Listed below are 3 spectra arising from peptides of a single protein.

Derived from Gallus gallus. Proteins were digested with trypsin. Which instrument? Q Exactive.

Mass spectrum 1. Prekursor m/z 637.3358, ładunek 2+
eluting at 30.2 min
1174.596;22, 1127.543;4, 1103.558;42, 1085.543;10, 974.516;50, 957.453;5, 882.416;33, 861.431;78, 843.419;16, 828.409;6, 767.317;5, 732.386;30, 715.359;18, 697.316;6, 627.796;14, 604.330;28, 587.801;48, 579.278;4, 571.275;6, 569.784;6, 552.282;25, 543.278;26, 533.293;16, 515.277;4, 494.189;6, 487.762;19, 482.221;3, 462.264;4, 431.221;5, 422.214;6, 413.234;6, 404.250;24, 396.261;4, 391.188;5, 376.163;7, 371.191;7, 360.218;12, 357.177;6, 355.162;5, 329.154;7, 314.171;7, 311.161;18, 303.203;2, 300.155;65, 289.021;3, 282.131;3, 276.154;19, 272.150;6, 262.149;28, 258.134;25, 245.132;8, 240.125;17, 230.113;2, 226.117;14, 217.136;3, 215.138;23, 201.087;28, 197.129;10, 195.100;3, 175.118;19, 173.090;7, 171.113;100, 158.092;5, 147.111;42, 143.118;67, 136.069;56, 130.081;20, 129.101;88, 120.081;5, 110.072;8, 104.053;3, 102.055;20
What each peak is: 171.113 (b(2)), 129.101 (y(1)-H2O), 861.431 (y(7)), 143.118 (a(2)), 300.155 (b(3)), 974.516 (y(8)), 587.801 (y(10) 2+), 1103.558 (y(9)), 147.111 (y(1)), 732.386 (y(6)), 604.330 (y(5)), 201.087 (internal AE), 543.278 (y(9)-H2O 2+), 552.282 (y(9) 2+), 404.250 (y(3)), 1174.596 (y(10)), 102.055 (imm(E)), 487.762 (y(8) 2+), 276.154 (y(2)), 715.359 (y(6)-NH3), 843.419 (y(7)-H2O), 533.293 (y(4)), 1085.543 (y(9)-H2O), 314.171 (internal AEI), 371.191 (internal IEQ), 413.234 (b(4)), 422.214 (y(7)-H2O 2+), 431.221 (y(7) 2+), 515.277 (y(4)-H2O)
Candidates:
#1 VAEIEQAEKEK, 0.99

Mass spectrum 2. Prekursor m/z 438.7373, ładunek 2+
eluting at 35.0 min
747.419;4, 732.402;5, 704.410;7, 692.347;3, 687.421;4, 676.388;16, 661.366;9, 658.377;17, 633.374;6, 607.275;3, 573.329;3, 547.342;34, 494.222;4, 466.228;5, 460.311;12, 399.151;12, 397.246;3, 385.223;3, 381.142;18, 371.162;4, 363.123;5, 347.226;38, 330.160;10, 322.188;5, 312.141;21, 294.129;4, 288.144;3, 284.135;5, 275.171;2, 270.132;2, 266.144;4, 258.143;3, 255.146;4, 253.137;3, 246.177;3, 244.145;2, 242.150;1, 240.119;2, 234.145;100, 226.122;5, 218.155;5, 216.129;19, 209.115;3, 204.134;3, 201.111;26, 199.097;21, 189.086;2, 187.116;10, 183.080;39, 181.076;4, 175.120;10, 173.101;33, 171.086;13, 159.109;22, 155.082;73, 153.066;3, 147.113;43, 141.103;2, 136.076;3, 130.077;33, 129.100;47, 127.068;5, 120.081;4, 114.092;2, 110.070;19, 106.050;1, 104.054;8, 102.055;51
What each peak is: 234.145 (y(2)), 102.055 (a(1)), 129.100 (y(1)-H2O), 147.113 (y(1)), 183.080 (b(2)-H2O), 347.226 (y(3)), 547.342 (y(5)), 658.377 (y(6)-H2O), 676.388 (y(6)), 460.311 (y(4)), 399.151 (b(4)-H2O), 747.419 (y(7))
Candidates:
#1 EAESLISK, 0.99

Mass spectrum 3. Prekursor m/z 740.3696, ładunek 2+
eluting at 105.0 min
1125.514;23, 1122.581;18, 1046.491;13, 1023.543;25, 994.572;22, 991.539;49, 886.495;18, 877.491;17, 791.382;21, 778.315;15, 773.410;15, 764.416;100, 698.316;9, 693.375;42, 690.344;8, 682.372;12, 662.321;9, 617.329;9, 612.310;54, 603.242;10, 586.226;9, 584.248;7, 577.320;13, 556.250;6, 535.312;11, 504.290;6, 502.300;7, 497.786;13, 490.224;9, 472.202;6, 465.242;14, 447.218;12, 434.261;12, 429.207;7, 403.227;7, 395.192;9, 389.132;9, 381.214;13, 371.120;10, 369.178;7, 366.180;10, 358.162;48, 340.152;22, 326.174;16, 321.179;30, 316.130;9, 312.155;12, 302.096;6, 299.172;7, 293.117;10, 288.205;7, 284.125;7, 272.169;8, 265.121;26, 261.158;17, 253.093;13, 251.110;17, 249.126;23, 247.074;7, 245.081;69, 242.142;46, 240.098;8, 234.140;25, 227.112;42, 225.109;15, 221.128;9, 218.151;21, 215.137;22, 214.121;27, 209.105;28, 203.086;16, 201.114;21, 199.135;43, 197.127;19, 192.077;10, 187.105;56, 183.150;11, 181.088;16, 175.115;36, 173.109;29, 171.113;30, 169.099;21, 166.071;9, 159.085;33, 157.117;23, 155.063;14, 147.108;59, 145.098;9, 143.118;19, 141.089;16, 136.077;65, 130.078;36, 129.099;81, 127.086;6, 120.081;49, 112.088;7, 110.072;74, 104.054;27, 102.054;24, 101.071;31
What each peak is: 764.416 (y(8)), 245.081 (b(2)), 991.539 (y(10)), 358.162 (b(3)), 693.375 (y(7)), 321.179 (y(3)), 104.054 (imm(M)), 234.140 (y(2)), 102.054 (a(1)), 340.152 (b(3)-H2O), 1122.581 (y(11)), 877.491 (y(9)), 1046.491 (b(10)), 434.261 (y(4)), 535.312 (y(5)), 603.242 (b(5)), 586.226 (b(5)-NH3), 698.316 (b(6)-H2O), 299.172 (internal NIA)
Candidates:
#1 EDLMNIAGTTLSSK, 0.99

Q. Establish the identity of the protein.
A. T-complex protein 1 subunit beta (CCT2, A0A8V0YCP2).

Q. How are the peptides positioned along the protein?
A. EAESLISK (124-131), EDLMNIAGTTLSSK (169-182), VAEIEQAEKEK (276-286).

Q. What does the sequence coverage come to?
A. 6% of the protein: 33 of 547 residues.